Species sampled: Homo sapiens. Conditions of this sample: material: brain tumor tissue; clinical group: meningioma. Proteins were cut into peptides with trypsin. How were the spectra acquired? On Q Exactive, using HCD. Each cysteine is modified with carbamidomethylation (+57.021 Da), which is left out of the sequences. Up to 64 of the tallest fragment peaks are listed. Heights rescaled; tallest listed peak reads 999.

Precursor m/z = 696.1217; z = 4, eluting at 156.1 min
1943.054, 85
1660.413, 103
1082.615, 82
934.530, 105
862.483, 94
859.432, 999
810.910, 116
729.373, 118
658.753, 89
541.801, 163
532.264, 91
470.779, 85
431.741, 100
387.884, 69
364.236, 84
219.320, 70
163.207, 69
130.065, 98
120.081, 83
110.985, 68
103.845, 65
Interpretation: IHLISTQSAIPYALRVELEDWNGR, probability 60%
Marked peaks:
y14²⁺	859.43
y12²⁺	729.37
y13²⁺	810.91
b8-H2O²⁺	431.74
b8-H2O	862.48
y4	532.26
b3	364.24